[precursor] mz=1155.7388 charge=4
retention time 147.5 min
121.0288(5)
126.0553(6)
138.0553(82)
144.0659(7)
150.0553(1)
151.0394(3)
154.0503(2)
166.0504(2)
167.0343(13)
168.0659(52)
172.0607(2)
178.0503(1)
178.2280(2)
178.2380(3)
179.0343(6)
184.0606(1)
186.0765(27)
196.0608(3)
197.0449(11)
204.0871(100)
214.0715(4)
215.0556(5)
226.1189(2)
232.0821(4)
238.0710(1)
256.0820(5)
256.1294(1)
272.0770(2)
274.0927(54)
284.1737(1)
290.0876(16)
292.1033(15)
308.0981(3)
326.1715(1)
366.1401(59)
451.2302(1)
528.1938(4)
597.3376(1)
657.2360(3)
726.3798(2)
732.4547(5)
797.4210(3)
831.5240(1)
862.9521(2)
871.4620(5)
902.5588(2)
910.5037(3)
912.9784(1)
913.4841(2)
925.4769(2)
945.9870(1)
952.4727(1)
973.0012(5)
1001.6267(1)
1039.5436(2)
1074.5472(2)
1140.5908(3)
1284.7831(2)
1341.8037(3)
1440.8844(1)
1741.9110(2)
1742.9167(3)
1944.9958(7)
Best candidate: GLGFN(HexNAc5Hex6NeuAc2NeuGc1)LTELAEAEIHK picked at isotope +1
Conf.: 90%
Molecular formula: C187H300N28O105
Monoisotopic mass: 4617.8996 Da
Matched intensity: 81%
Cleavages seen: 7 of 15
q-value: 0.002
Protein: Alpha-1-antiproteinase (SERPINA1, P34955)
Residues: 101-116
Observed mass: 4618.926 Da (M+1 peak)
Stretches of unproven order: G1-L6, A12-I14, H15-K16
Fragment annotation: 138.0553 [oxonium HexNAc fragment]; 144.0659 [oxonium HexNAc fragment]; 168.0659 [oxonium HexNAc-2H2O]; 186.0765 [oxonium HexNAc-H2O]; 204.0871 [oxonium HexNAc]; 274.0927 [oxonium NeuAc-H2O]; 284.1737 [y2]; 290.0876 [oxonium NeuGc-H2O]; 292.1033 [oxonium NeuAc]; 308.0981 [oxonium NeuGc]; 366.1401 [oxonium HexHexNAc]; 451.2302 [int(AEIH)]; 528.1938 [oxonium Hex2HexNAc]; 597.3376 [y5]; 657.2360 [oxonium HexHexNAcNeuAc]; 726.3798 [y6]; 797.4210 [y7]; 871.4620 [Y0++]; 910.5037 [y8]; 973.0012 [Y1++]; 1039.5436 [y9]; 1074.5472 [Y2++]; 1140.5908 [y10]; 1741.9110 [Y0]; 1742.9167 [Y0 M+1]; 1944.9958 [Y1]

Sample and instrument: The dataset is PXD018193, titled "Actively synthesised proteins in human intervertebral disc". The sample comes from Homo sapiens. Sample conditions: material: annulus fibrosus; clinical group: adolescent idiopathic scoliosis (young, non-degenerated); treatment: ex vivo explant culture with heavy arginine and lysine in hypoxia (1% oxygen); time: 7 days; medium: arginine- and lysine-free alpha-MEM with 10% dialysed FBS, Arg6 and Lys4. Proteolytic enzyme: trypsin. MS/MS on Orbitrap Fusion Lumos, fragmentation by HCD.